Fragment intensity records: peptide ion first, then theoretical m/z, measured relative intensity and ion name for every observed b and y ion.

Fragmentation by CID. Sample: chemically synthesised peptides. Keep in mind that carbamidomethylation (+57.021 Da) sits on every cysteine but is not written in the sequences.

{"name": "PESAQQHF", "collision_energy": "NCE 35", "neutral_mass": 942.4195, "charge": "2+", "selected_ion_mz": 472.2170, "ions": [[166.086, 3.0, "y1"], [227.103, 37.0, "b2"], [303.145, 14.0, "y2"], [314.135, 8.0, "b3"], [315.653, 1.0, "y5++"], [385.172, 5.0, "b4"], [389.678, 52.0, "b7++"], [423.691, 2.0, "y7++"], [431.204, 6.0, "y3"], [513.230, 4.0, "b5"], [559.262, 5.0, "y4"], [630.299, 10.0, "y5"], [641.289, 11.0, "b6"], [717.331, 100.0, "y6"], [778.348, 6.0, "b7"], [846.374, 15.0, "y7"]]}

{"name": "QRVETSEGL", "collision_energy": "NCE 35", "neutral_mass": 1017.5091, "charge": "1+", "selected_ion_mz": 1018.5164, "ions": [[285.167, 1.0, "b2"], [384.235, 4.0, "b3"], [506.246, 2.0, "y5"], [513.278, 25.0, "b4"], [614.326, 5.0, "b5"], [701.358, 8.0, "b6"], [734.357, 3.0, "y7"], [830.400, 100.0, "b7"], [887.422, 34.0, "b8"], [890.458, 6.0, "y8"]]}

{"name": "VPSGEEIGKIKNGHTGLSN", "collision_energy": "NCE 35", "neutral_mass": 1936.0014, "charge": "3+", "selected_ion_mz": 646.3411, "ions": [[220.093, 1.0, "y2"], [464.236, 2.0, "y9++"], [491.246, 2.0, "y5"], [520.778, 2.0, "y10++"], [569.827, 11.0, "b11++"], [584.825, 2.0, "y11++"], [599.267, 3.0, "b6"], [613.336, 100.0, "y12++"], [626.848, 4.0, "b12++"], [628.305, 5.0, "y6"], [669.878, 2.0, "y13++"], [685.326, 1.0, "y7"], [712.351, 2.0, "b7"], [723.889, 5.0, "b14++"], [734.399, 4.0, "y14++"], [769.373, 2.0, "b8"], [774.412, 2.0, "b15++"], [798.921, 3.0, "y15++"], [799.369, 4.0, "y8"], [802.923, 3.0, "b16++"], [827.431, 10.0, "y16++"], [859.465, 12.0, "b17++"], [870.947, 36.0, "y17++"], [897.468, 1.0, "b9"], [902.981, 11.0, "b18++"], [919.474, 9.0, "y18++"], [927.464, 2.0, "y9"], [1040.548, 1.0, "y10"]]}

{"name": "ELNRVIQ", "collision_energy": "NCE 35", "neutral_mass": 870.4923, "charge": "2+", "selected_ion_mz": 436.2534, "ions": [[147.076, 100.0, "y1"], [243.134, 13.0, "b2"], [258.169, 3.0, "y4++"], [260.160, 37.0, "y2"], [306.677, 6.0, "b5++"], [315.190, 10.0, "y5++"], [357.177, 8.0, "b3"], [359.229, 46.0, "y3"], [363.219, 18.0, "b6++"], [371.732, 4.0, "y6++"], [515.330, 6.0, "y4"], [612.346, 6.0, "b5"], [629.373, 13.0, "y5"], [725.430, 50.0, "b6"]]}

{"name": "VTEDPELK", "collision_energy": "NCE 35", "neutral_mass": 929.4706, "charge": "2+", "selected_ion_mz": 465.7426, "ions": [[201.123, 26.0, "b2"], [260.197, 7.0, "y2"], [330.166, 1.0, "b3"], [416.208, 11.0, "y7++"], [445.193, 11.0, "b4"], [486.292, 19.0, "y4"], [601.319, 16.0, "y5"], [671.288, 6.0, "b6"], [730.362, 100.0, "y6"], [784.372, 4.0, "b7"], [831.409, 22.0, "y7"]]}

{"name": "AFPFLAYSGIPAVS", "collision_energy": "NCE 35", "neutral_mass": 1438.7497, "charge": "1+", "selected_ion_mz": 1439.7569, "ions": [[647.355, 3.0, "b6"], [810.419, 5.0, "b7"], [864.446, 1.0, "y9"], [897.451, 6.0, "b8"], [954.472, 14.0, "b9"], [1067.556, 100.0, "b10"], [1124.599, 1.0, "y11"], [1164.609, 5.0, "b11"], [1221.651, 8.0, "y12"], [1235.646, 10.0, "b12"], [1334.714, 59.0, "b13"]]}

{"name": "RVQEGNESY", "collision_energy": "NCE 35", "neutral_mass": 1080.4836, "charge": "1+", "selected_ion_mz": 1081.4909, "ions": [[384.235, 6.0, "b3"], [513.278, 46.0, "b4"], [570.299, 7.0, "b5"], [684.342, 21.0, "b6"], [698.263, 2.0, "y6"], [813.385, 100.0, "b7"], [826.321, 1.0, "y7"], [900.417, 25.0, "b8"]]}

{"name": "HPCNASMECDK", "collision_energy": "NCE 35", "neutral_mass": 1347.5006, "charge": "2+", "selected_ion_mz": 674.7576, "ions": [[235.119, 12.9, "b2"], [422.170, 3.2, "y3"], [606.228, 100.0, "y10++"], [667.262, 3.2, "b6"], [769.286, 3.2, "y6"], [927.345, 3.2, "b8"], [954.366, 12.9, "y8"], [1114.396, 45.2, "y9"], [1202.402, 6.5, "b10"], [1211.449, 12.9, "y10"]]}

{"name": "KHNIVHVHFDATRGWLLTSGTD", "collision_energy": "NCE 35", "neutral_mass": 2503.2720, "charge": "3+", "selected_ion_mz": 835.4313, "ions": [[266.161, 2.0, "b2"], [292.114, 2.0, "y3"], [365.211, 1.0, "b6++"], [379.146, 6.0, "y4"], [380.204, 2.0, "b3"], [414.746, 2.0, "b7++"], [480.194, 20.0, "y5"], [483.275, 4.0, "b8++"], [493.288, 5.0, "b4"], [556.809, 8.0, "b9++"], [592.357, 6.0, "b5"], [593.278, 15.0, "y6"], [603.809, 4.0, "y11++"], [614.323, 16.0, "b10++"], [639.328, 4.0, "y12++"], [649.841, 5.0, "b11++"], [696.841, 3.0, "y13++"], [700.365, 12.0, "b12++"], [706.362, 11.0, "y7"], [729.415, 11.0, "b6"], [770.376, 14.0, "y14++"], [778.416, 35.0, "b13++"], [828.484, 6.0, "b7"], [888.439, 5.0, "y16++"], [892.441, 14.0, "y8"], [899.966, 35.0, "b15++"], [949.463, 16.0, "y9"], [956.969, 53.0, "y17++"], [965.543, 3.0, "b8"], [1006.503, 10.0, "y18++"], [1013.050, 100.0, "b17++"], [1063.045, 8.0, "y19++"], [1063.574, 57.0, "b18++"], [1105.564, 5.0, "y10"], [1107.090, 7.0, "b19++"], [1112.611, 8.0, "b9"], [1120.066, 32.0, "y20++"], [1135.601, 22.0, "b20++"], [1186.125, 3.0, "b21++"], [1188.596, 44.0, "y21++"], [1206.611, 2.0, "y11"], [1227.638, 2.0, "b10"], [1277.648, 5.0, "y12"], [1298.675, 1.0, "b11"], [1392.675, 4.0, "y13"], [1539.744, 3.0, "y14"], [1676.803, 1.0, "y15"]]}

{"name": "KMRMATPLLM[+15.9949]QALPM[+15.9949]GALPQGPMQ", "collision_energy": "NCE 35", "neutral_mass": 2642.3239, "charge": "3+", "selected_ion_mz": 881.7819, "ions": [[375.170, 5.0, "y3"], [432.191, 9.0, "y4"], [465.257, 3.0, "b8++"], [521.799, 7.0, "b9++"], [595.316, 7.0, "b10++"], [618.321, 3.0, "b5"], [657.302, 50.0, "y6"], [659.346, 9.0, "b11++"], [694.864, 16.0, "b12++"], [719.369, 12.0, "b6"], [751.406, 74.0, "b13++"], [770.387, 8.0, "y7"], [799.933, 3.0, "b14++"], [816.422, 2.0, "b7"], [873.450, 3.0, "b15++"], [898.445, 2.0, "y9"], [901.961, 1.0, "b16++"], [929.506, 3.0, "b8"], [937.480, 14.0, "b17++"], [994.022, 100.0, "b18++"], [1042.590, 8.0, "b9"], [1106.577, 50.0, "b20++"], [1135.088, 49.0, "b21++"], [1142.533, 32.0, "y11"], [1189.625, 1.0, "b10"], [1192.601, 5.0, "y22++"], [1249.135, 38.0, "b23++"], [1255.617, 5.0, "y12"], [1326.654, 1.0, "y13"], [1454.713, 2.0, "y14"], [1601.748, 2.0, "y15"]]}

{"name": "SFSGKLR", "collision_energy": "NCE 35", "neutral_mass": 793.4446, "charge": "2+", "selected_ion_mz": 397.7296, "ions": [[175.119, 4.0, "y1"], [235.108, 20.0, "b2"], [237.163, 2.0, "y4++"], [280.679, 53.0, "y5++"], [288.203, 7.0, "y2"], [322.140, 5.0, "b3"], [354.214, 17.0, "y6++"], [379.161, 4.0, "b4"], [416.298, 4.0, "y3"], [473.319, 27.0, "y4"], [560.352, 100.0, "y5"], [620.340, 2.0, "b6"]]}